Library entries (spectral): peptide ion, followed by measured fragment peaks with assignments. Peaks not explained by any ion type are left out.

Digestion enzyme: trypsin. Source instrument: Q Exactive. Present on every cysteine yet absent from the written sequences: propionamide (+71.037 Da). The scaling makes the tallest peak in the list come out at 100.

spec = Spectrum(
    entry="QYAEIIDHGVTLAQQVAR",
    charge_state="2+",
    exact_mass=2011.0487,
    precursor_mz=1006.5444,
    msms={101.072: (10, "a1+"), 110.072: (13, "H immonium"), 175.119: (19, "y1+"), 201.087: (20, "internal AE"), 264.134: (19, "a2+"), 292.129: (15, "b2+"), 346.140: (17, "b3-NH3+"), 363.167: (14, "b3+"), 474.199: (19, "b4-H2O+"), 475.183: (31, "b4-NH3+"), 492.209: (29, "b4+"), 587.282: (10, "b5-H2O+"), 588.267: (11, "b5-NH3+"), 590.336: (22, "y11++"), 605.294: (14, "b5+"), 672.383: (16, "y6+"), 760.931: (13, "y14++"), 785.470: (12, "y7+"), 815.395: (11, "b7-H2O+"), 860.976: (12, "y16++"), 886.512: (30, "y8+"), 985.581: (14, "y9+"), 997.528: (39, "prec-H2O++"), 998.023: (100, "prec-NH3++"), 1042.601: (66, "y10+"), 1179.660: (59, "y11+"), 1294.688: (59, "y12+"), 1407.772: (41, "y13+"), 1520.853: (12, "y14+")}
)
P(correct): 90%

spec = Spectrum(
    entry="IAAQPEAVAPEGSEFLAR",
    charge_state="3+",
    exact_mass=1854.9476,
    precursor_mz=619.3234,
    msms={101.071: (14, "Q immonium"), 102.055: (10, "E immonium"), 120.081: (34, "F immonium"), 143.118: (13, "internal AV-CO"), 157.134: (20, "a2+"), 169.098: (11, "internal AP"), 171.113: (10, "internal AV"), 175.119: (43, "y1+"), 185.129: (30, "b2+"), 199.108: (42, "internal PE-CO"), 200.103: (26, "internal AQ"), 227.103: (47, "internal PE"), 298.140: (43, "internal PEA"), 384.225: (15, "b4+"), 397.209: (22, "internal PEAV"), 468.246: (16, "internal PEAVA"), 494.251: (10, "y9-H2O++"), 503.254: (59, "y9++"), 506.313: (22, "y4+"), 610.322: (14, "b6+"), 635.356: (13, "y5+"), 681.357: (29, "b7+"), 722.384: (15, "y6+"), 779.405: (91, "y7+"), 890.439: (12, "y8-H2O+"), 908.448: (59, "y8+"), 1005.501: (100, "y9+"), 1076.538: (15, "y10+")}
)
P(correct): 99%

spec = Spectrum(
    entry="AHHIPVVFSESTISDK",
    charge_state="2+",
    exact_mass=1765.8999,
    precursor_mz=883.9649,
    msms={110.072: (29, "H immonium"), 120.081: (7, "F immonium"), 129.103: (15, "y1-H2O+"), 147.113: (12, "y1+"), 197.129: (7, "internal PV"), 209.104: (33, "b2+"), 223.156: (38, "internal HI-CO"), 251.151: (32, "internal HI"), 262.140: (8, "y2+"), 296.197: (7, "internal PVV"), 328.152: (38, "b3-H2O+"), 346.163: (100, "b3+"), 349.172: (9, "y3+"), 431.253: (10, "a4+"), 459.247: (35, "b4+"), 659.336: (5, "internal PVVFSE"), 866.407: (13, "y8+"), 1013.478: (6, "y9+"), 1308.671: (65, "y12+"), 1421.753: (9, "y13+")}
)
P(correct): 90%

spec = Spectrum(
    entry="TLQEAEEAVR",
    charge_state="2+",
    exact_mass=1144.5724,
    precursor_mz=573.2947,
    msms={101.072: (24, "Q immonium"), 143.118: (6, "internal AV-CO"), 171.113: (4, "internal AV"), 175.120: (23, "y1+"), 187.144: (100, "a2+"), 197.129: (4, "b2-H2O+"), 201.088: (8, "internal EA"), 215.139: (21, "b2+"), 242.150: (13, "internal LQ"), 258.109: (8, "internal QE"), 274.189: (6, "y2+"), 343.199: (4, "b3+"), 345.225: (13, "y3+"), 457.223: (34, "y8-H2O++"), 474.268: (19, "y4+"), 603.312: (18, "y5+"), 674.346: (40, "y6+"), 785.384: (6, "y7-H2O+"), 803.390: (39, "y7+"), 913.436: (6, "y8-H2O+"), 914.425: (21, "y8-NH3+"), 931.449: (52, "y8+")}
)
P(correct): 99%

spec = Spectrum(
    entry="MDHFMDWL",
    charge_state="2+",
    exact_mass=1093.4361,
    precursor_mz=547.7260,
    msms={104.053: (11, "M immonium"), 110.072: (36, "H immonium"), 120.081: (39, "F immonium"), 132.102: (42, "y1+"), 159.092: (100, "W immonium"), 253.093: (10, "internal DH"), 285.134: (12, "internal HF"), 366.123: (14, "b3-H2O+"), 384.134: (53, "b3+"), 400.162: (6, "internal DHF"), 503.207: (15, "a4+"), 531.202: (37, "b4+"), 662.241: (8, "b5+"), 777.270: (34, "b6+")}
)
P(correct): 98%

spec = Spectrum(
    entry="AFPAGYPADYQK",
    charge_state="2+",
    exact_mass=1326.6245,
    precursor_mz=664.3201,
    msms={120.081: (53, "F immonium"), 129.102: (15, "y1-H2O+"), 136.076: (25, "Y immonium"), 147.113: (14, "y1+"), 191.118: (37, "a2+"), 226.119: (41, "internal PAG"), 284.125: (15, "internal PAD"), 389.182: (20, "internal PAGY"), 438.236: (20, "y3+"), 555.268: (21, "y10++"), 575.248: (17, "internal PADYQ"), 721.352: (100, "y6+"), 941.437: (40, "y8+"), 1012.475: (33, "y9+"), 1109.525: (15, "y10+")}
)
P(correct): 99%